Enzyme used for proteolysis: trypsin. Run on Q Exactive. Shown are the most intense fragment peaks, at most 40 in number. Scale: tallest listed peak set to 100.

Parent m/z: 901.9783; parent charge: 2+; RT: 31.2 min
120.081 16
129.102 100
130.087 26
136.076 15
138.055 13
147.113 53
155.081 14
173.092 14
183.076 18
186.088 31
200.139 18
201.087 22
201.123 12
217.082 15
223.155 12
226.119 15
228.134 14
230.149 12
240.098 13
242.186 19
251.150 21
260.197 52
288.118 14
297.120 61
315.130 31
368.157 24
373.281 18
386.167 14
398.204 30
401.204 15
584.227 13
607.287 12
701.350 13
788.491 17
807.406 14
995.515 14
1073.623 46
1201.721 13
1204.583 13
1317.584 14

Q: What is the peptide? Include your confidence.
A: EANADTKGLDTSNLIIK (0.99)

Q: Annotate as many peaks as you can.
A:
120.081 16 unassigned
129.102 100 y1-H2O
130.087 26 y1-NH3
136.076 15 unassigned
138.055 13 unassigned
147.113 53 y1
155.081 14 unassigned
173.092 14 a2
183.076 18 b2-H2O
186.088 31 internal-AN
200.139 18 internal-NL-CO
201.087 22 b2
201.123 12 unassigned
217.082 15 internal-DT
223.155 12 unassigned
226.119 15 unassigned
228.134 14 internal-NL
230.149 12 internal-TK
240.098 13 unassigned
242.186 19 y2-H2O
251.150 21 unassigned
260.197 52 y2
288.118 14 internal-ADT
297.120 61 b3-H2O
315.130 31 b3
368.157 24 b4-H2O
373.281 18 y3
386.167 14 b4
398.204 30 unassigned
401.204 15 unassigned
584.227 13 b6-H2O
607.287 12 unassigned
701.350 13 unassigned
788.491 17 y7
807.406 14 unassigned
995.515 14 unassigned
1073.623 46 y10
1201.721 13 y11
1204.583 13 unassigned
1317.584 14 b13